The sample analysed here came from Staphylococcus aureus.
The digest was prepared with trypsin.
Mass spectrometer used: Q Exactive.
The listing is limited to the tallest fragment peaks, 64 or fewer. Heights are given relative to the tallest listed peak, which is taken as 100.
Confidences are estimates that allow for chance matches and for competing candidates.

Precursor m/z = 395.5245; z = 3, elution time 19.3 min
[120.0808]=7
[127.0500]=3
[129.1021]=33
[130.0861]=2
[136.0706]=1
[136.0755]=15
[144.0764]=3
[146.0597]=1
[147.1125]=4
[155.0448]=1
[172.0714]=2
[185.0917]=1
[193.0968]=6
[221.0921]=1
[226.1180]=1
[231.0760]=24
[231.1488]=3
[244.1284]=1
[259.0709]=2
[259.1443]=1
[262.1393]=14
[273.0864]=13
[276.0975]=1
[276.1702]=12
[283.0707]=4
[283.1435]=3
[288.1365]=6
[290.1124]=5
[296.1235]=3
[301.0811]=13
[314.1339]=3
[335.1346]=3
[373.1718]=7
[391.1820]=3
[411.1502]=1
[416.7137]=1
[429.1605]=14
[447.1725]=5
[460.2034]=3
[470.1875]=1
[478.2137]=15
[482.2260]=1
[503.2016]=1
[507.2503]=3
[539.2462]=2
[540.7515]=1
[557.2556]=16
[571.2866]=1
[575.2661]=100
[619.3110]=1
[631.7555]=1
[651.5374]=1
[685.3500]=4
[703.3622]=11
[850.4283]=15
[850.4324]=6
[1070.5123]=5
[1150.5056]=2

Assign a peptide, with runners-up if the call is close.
{"NGYFKPSEDK": 0.99}

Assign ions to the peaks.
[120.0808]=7 immonium F
[127.0500]=3 unknown
[129.1021]=33 y(1)-H2O
[130.0861]=2 y(1)-NH3
[136.0706]=1 unknown
[136.0755]=15 immonium Y
[144.0764]=3 a(2)
[146.0597]=1 unknown
[147.1125]=4 y(1)
[155.0448]=1 b(2)-NH3
[172.0714]=2 b(2)
[185.0917]=1 internal PS
[193.0968]=6 internal GY-CO
[221.0921]=1 internal GY
[226.1180]=1 unknown
[231.0760]=24 unknown
[231.1488]=3 unknown
[244.1284]=1 y(2)-H2O
[259.0709]=2 unknown
[259.1443]=1 unknown
[262.1393]=14 y(2)
[273.0864]=13 unknown
[276.0975]=1 unknown
[276.1702]=12 internal FK
[283.0707]=4 unknown
[283.1435]=3 unknown
[288.1365]=6 y(5)++
[290.1124]=5 unknown
[296.1235]=3 internal PSE-H2O
[301.0811]=13 unknown
[314.1339]=3 internal PSE
[335.1346]=3 b(3)
[373.1718]=7 y(3)-H2O
[391.1820]=3 y(3)
[411.1502]=1 unknown
[416.7137]=1 y(7)-H2O++
[429.1605]=14 internal PSED
[447.1725]=5 unknown
[460.2034]=3 y(4)-H2O
[470.1875]=1 unknown
[478.2137]=15 y(4)
[482.2260]=1 unknown
[503.2016]=1 unknown
[507.2503]=3 y(8)++
[539.2462]=2 unknown
[540.7515]=1 unknown
[557.2556]=16 y(5)-H2O
[571.2866]=1 unknown
[575.2661]=100 y(5)
[619.3110]=1 unknown
[631.7555]=1 unknown
[651.5374]=1 unknown
[685.3500]=4 y(6)-H2O
[703.3622]=11 y(6)
[850.4283]=15 unknown
[850.4324]=6 y(7)
[1070.5123]=5 y(9)
[1150.5056]=2 unknown

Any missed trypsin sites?
No missed sites.

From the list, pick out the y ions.
y1, y2, y3, y4, y5, y6, y7, y8 and y9.

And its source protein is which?
Valine--tRNA ligase (valS, Q931Q1), residues 23 to 32.

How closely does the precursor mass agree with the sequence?
+0.6 ppm, based on a calculated m/z of 395.5243.